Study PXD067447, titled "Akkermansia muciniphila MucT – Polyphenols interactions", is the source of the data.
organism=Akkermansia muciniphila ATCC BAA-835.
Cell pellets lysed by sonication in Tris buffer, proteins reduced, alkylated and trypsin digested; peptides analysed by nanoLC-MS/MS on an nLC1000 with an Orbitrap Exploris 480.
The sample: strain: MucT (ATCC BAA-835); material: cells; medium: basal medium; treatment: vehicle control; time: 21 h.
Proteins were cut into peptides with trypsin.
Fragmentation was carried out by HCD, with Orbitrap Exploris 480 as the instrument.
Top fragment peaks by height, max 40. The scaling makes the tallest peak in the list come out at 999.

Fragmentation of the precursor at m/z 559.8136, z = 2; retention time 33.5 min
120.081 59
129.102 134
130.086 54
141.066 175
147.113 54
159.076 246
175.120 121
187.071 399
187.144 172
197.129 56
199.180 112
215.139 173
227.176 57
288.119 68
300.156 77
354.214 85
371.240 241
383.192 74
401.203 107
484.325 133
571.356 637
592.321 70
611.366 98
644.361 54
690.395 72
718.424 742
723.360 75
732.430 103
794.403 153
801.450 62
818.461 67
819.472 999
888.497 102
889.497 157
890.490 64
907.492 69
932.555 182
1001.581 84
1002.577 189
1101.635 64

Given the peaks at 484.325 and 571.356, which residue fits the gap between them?
A difference of 87.031 is observed; it matches serine (S), residue mass 87.032.

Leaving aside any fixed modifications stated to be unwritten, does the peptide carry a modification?
No modifications to list.

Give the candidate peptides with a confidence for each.
GEITFSLPVR, probability 0.99

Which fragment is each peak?
175.12 y1+; 371.24 y3+; 484.33 y4+; 571.36 y5+; 718.42 y6+; 819.47 y7+; 932.56 y8+; 187.07 b2+; 300.16 b3+; 401.20 b4+; 354.21 y3-NH3+; 383.19 b4-H2O+; 159.08 a2+; 187.14 int IT-CO; 197.13 int PV; 215.14 int IT; 120.08 immonium F

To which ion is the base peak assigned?
Ion y7+ is the peak at m/z 819.472: the last 7 residues (TFSLPVR), charge 1+.

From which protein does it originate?
Enterotoxin (Amuc_0216, B2UMB0), residues 344 to 353.

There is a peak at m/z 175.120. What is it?
The signal at m/z 175.120 corresponds to y1+, namely the last residue (R), charge 1+.

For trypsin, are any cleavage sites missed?
Zero.